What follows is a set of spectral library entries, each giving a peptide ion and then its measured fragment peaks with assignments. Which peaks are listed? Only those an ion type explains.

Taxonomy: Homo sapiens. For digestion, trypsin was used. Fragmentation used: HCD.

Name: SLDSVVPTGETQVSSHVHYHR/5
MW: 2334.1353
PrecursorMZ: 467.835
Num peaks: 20
110.072 78 Imm-H
173.129 100 a(2)
175.119 13 y(1)
187.108 9 internal-SV
201.124 31 b(2)
256.129 9 internal-PTG
312.178 11 y(2)
385.171 39 b(4)-H2O
403.183 10 b(4)
475.241 11 y(3)
484.240 25 b(5)-H2O
502.250 22 b(5)
511.749 33 y(8)^2
561.283 43 y(9)^2
578.945 13 y(15)^3
612.299 13 y(4)
675.836 25 y(11)^2
711.368 10 y(5)
768.870 13 y(13)^2
819.392 13 y(14)^2
Chance of being right: 99%

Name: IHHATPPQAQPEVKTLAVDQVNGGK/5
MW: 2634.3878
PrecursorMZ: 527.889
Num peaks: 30
110.073 9 Imm-H
129.104 36 y(1)-H2O
200.104 18 internal-QA
227.104 30 internal-PE
244.094 16 internal-DQ
261.158 39 y(3)
310.155 10 internal-HAT
320.174 26 b(6)-H2O^2
323.174 27 internal-PPQ
326.173 26 internal-PEV
358.175 24 y(4)-NH3
375.201 83 y(4)
377.707 47 b(7)^2
432.730 20 b(8)-H2O^2
441.736 100 b(8)^2
459.251 9 b(4)
468.249 21 b(9)-H2O^2
474.271 62 y(5)
477.257 59 b(9)^2
522.273 30 internal-PPQAQ
541.286 23 b(10)^2
542.286 37 b(5)-H2O
560.299 77 b(5)
585.303 42 y(6)-NH3
602.333 31 y(6)
717.357 56 y(7)
769.421 10 y(15)-NH3^2
777.934 76 y(15)^2
816.436 15 y(8)
1081.577 21 b(20)^2
Chance of being right: 99%

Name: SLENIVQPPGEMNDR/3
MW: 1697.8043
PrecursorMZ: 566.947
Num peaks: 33
173.130 37 a(2)
175.120 12 y(1)
200.141 5 internal-NI-CO
201.125 15 b(2)
226.084 4 internal-EN-H2O
228.136 11 internal-NI
244.094 12 internal-EN
327.204 4 internal-NIV
330.166 4 b(3)
339.169 5 internal-LEN-H2O
357.179 13 internal-LEN
381.178 4 internal-PPGE
404.191 4 y(3)
409.679 33 y(7)^2
426.201 5 b(4)-H2O
444.212 14 b(4)
458.206 100 y(8)^2
513.226 5 y(9)-H2O^2
529.300 10 a(5)
535.233 13 y(4)
539.287 5 b(5)-H2O
540.271 11 b(5)-NH3
557.297 25 b(5)
639.343 6 b(6)-NH3
656.365 7 b(6)
664.272 5 y(5)
721.299 25 y(6)
784.421 6 b(7)
818.351 67 y(7)
898.371 4 y(8)-NH3
915.405 67 y(8)
1026.439 9 y(9)-NH3
1142.539 4 y(10)
Chance of being right: 99%

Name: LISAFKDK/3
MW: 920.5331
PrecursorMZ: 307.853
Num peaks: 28
120.081 24 Imm-F
129.103 44 y(1)-H2O
130.087 9 y(1)-NH3
131.082 50 internal-SA-CO
147.113 10 y(1)
159.077 20 internal-SA
173.129 18 internal-IS-CO
183.114 5 internal-IS-H2O
199.181 47 a(2)
201.124 14 internal-IS
227.176 7 b(2)
244.129 6 y(2)-H2O
262.140 32 y(2)
269.155 8 y(4)^2
276.171 18 internal-FK
304.674 15 y(5)^2
306.146 4 internal-SAF
339.186 2 y(6)-H2O^2
348.190 43 y(6)^2
372.225 8 y(3)-H2O
390.235 25 y(3)
404.733 15 y(7)^2
462.234 7 internal-AFKD
519.292 5 y(4)-H2O
537.305 73 y(4)
608.342 48 y(5)
677.362 5 y(6)-H2O
695.373 100 y(6)
Chance of being right: 99%

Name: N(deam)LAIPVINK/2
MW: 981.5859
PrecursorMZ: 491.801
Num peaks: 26
129.103 10 y(1)-H2O
147.113 6 y(1)
157.134 7 internal-LA-CO
169.134 14 internal-PV-CO
185.129 3 internal-LA
197.129 26 internal-PV
200.140 12 internal-IN-CO
201.124 100 a(2)
228.135 9 internal-IN
229.119 84 b(2)
243.145 4 y(2)-H2O
244.130 5 y(2)-NH3
261.156 30 y(2)
272.161 4 a(3)
285.685 3 y(5)^2
300.156 54 b(3)
310.213 16 internal-IPV
357.212 3 y(3)-NH3
374.241 29 y(3)
381.251 7 internal-AIPV
424.257 10 internal-PVIN
473.312 3 y(4)
553.336 6 y(5)-NH3
570.362 89 y(5)
683.446 11 y(6)
754.483 18 y(7)
Chance of being right: 99%